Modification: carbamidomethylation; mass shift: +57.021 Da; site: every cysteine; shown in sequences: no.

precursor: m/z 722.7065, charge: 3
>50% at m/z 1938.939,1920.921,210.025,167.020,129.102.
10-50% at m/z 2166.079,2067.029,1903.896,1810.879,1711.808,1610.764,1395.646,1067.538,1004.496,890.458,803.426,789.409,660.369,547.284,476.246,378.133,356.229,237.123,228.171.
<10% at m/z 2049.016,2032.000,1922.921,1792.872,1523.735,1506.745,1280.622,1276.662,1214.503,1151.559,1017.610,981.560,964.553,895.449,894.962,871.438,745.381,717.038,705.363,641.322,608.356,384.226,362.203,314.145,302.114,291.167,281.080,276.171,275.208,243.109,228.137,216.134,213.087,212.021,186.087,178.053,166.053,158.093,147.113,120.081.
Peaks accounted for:
* 147.113 = y1+ +K
* 291.167 = y3+ +GS
* 362.203 = y4+ +A
* 476.246 = y5+ +N
* 547.284 = y6+ +A
* 660.369 = y7+ +L
* 789.409 = y8+ +E
* 890.458 = y9+ +T
* 1004.496 = y10+ +N
* 1151.559 = y11+ +F
* 1280.622 = y12+ +E
* 1395.646 = y13+ +D
* 1523.735 = y14+ +K
* 1610.764 = y15+ +S
* 1711.808 = y16+ +T
* 1810.879 = y17+ +V
* 1938.939 = y18+ +Q
* 2067.029 = y19+ +K
* 228.171 = b2+ +VK
* 356.229 = b3+ +Q
* 1276.662 = b11+
* 1506.745 = b13+ +TE
* 129.102 = y1-H2O+
* 216.134 = y2-H2O+
* 1792.872 = y17-H2O+
* 1920.921 = y18-H2O+
* 2049.016 = y19-H2O+
* 158.093 = internal AN-CO
* 186.087 = internal AN
* 243.109 = internal NAG
* 314.145 = internal ANAG
* 120.081 = imm F
Hits:
1. VKQVTSKDEFNTELANAGSK (prob. 99%)
PTMs: none; Theoretical neutral mass: 2165.0964 Da; Mass error: +0.6 ppm; Intensity explained: 63%; Species: Acanthamoeba castellanii; Neutral mass: 2165.098 Da

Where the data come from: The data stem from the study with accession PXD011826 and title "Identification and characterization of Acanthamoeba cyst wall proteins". Source species: Acanthamoeba castellanii str. Neff. Recorded for this sample: strain: Neff; material: purified mature cyst walls. Digested with trypsin.